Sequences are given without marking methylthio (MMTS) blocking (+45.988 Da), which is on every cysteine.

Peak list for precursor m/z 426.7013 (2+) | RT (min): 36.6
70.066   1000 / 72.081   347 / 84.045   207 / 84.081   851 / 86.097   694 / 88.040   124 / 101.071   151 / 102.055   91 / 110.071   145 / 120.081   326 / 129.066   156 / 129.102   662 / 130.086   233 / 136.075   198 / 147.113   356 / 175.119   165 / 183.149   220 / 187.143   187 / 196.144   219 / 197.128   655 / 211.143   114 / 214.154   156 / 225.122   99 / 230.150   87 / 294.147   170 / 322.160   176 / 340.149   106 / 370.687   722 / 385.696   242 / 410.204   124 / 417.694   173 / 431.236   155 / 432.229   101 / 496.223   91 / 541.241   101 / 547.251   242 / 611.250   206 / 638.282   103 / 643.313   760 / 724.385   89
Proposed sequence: QIDAMM(+15.99)K
Estimated confidence: 98%
Modifications: oxidation on M6
Molecular formula: C34H61N9O12S2
Protein match: T-complex protein 1 subunit theta (CCT8, P47079)
Species: Saccharomyces cerevisiae
Annotated peaks:
147.113,y1
294.147,y2
496.223,y4
611.250,y5
129.102,y1-18
130.086,y1-17
230.150,y2-64
432.229,y4-64
547.251,y5-64
225.122,b2-17
340.149,b3-17
410.204,b4-18
541.241,b5-18
101.071,a1
214.154,a2
417.694,precursor-18^2
84.045,immonium Q-17
84.081,immonium K-17
86.097,immonium L/I
88.040,immonium D

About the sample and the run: The sample derives from Saccharomyces cerevisiae. Experimental condition: material: whole cell lysate, affinity pulldown eluate; medium: YPD; time: mid-exponential phase. Peptides were generated by digestion with trypsin. Spectra from Q Exactive.